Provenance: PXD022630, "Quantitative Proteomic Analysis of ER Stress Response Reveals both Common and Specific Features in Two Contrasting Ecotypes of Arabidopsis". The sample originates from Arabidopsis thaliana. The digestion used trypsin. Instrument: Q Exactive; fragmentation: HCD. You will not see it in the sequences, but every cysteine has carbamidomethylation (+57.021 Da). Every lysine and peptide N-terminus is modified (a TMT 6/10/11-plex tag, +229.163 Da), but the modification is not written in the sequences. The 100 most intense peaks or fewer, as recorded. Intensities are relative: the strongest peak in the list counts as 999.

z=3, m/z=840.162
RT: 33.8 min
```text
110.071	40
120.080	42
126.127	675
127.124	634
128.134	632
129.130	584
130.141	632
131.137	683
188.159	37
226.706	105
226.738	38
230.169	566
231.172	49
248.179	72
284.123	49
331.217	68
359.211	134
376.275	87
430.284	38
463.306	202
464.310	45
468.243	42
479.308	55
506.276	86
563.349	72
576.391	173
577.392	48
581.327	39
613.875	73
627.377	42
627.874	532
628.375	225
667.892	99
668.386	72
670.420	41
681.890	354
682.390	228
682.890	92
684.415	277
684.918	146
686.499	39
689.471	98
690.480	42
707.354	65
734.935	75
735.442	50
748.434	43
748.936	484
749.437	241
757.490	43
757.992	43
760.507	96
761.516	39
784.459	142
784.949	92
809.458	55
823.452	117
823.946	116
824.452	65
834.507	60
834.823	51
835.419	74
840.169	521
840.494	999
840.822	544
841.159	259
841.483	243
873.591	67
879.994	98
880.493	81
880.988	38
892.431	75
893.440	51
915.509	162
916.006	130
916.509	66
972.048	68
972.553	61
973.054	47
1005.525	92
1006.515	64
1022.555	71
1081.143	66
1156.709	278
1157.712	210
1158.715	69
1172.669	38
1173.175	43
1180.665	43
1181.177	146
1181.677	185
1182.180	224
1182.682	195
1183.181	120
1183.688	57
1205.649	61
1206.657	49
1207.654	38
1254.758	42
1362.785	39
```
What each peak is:
376.275 → y(1) +K
463.306 → y(2) +S
576.391 → y(3) +I
689.471 → y(4) +I
760.507 → y(5) +A
873.591 → y(6) +L
1156.709 → y(9) +PGE
757.490 → y(10) 2+ +K
359.211 → b(1) +E
506.276 → b(2) +F
707.354 → b(4) +SN
835.419 → b(5) +Q
892.431 → b(6) +G
1005.525 → b(7) +L
1362.785 → b(8) +K
681.890 → b(8) 2+
823.452 → b(11) 2+ +PGE
879.994 → b(12) 2+ +L
915.509 → b(13) 2+ +A
972.048 → b(14) 2+ +I
331.217 → a(1)
834.507 → parent-NH3 3+
840.169 → parent 3+
284.123 → int PGE
468.243 → int PGELA
581.327 → int PGELAI
120.080 → imm. F
230.169 → cleaved tag
126.127 → reporter
127.124 → reporter
128.134 → reporter
129.130 → reporter
130.141 → reporter
131.137 → reporter
231.172 → cleaved tag isotope
464.310 → y(2) isotope
577.392 → y(3) isotope
682.390 → b(8) 2+ isotope
682.890 → b(8) 2+ 2nd isotope
690.480 → y(4) isotope
757.992 → y(10) 2+ isotope
761.516 → y(5) isotope
823.946 → b(11) 2+ isotope
824.452 → b(11) 2+ 2nd isotope
840.494 → parent 3+ isotope
840.822 → parent 3+ 2nd isotope
841.159 → parent 3+ 3rd isotope
880.493 → b(12) 2+ isotope
880.988 → b(12) 2+ 2nd isotope
893.440 → b(6) isotope
916.006 → b(13) 2+ isotope
916.509 → b(13) 2+ 2nd isotope
972.553 → b(14) 2+ isotope
973.054 → b(14) 2+ 2nd isotope
1006.515 → b(7) isotope
1157.712 → y(9) isotope
1158.715 → y(9) 2nd isotope
Best candidate: EFSNQGLKPGELAIISK (prob. 0.99)
Modifications: only the fixed ones; Explained intensity: 69%; Residues whose order the peaks leave open: S3-N4, P9-E11